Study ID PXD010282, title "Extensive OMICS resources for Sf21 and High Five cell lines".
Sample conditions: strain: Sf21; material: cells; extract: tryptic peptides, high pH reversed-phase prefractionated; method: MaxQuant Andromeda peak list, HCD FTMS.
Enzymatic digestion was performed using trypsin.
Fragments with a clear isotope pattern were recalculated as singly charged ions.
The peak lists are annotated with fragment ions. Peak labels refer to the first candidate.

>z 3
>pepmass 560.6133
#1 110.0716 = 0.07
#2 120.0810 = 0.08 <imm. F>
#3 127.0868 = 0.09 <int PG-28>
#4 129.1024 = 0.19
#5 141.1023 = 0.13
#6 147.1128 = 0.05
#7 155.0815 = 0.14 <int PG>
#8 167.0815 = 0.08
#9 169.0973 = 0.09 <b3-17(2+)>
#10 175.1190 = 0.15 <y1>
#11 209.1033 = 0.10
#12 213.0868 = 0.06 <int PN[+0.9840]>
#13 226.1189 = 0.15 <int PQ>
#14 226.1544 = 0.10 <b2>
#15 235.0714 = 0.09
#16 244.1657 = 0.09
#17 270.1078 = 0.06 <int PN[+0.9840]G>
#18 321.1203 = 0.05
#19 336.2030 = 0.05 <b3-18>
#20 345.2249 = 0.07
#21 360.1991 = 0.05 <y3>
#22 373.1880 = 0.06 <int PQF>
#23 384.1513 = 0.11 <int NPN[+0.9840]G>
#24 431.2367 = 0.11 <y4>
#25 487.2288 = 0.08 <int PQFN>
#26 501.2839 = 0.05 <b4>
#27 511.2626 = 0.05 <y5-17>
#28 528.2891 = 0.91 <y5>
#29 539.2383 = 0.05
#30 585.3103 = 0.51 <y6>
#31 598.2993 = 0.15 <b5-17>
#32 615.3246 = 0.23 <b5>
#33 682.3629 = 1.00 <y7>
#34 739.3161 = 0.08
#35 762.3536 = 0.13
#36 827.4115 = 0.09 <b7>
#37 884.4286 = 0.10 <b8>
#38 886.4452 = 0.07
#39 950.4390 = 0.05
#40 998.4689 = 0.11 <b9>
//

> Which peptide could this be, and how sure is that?
KPQFNPN[+0.9840]GNPGPANAR
P(correct): 95%

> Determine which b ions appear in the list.
b2, b4, b5, b7, b8 and b9.

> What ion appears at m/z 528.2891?
Ion y5 is the peak at m/z 528.2891: the last 5 residues (PANAR), charge 1+.

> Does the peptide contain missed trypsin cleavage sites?
No missed cleavages.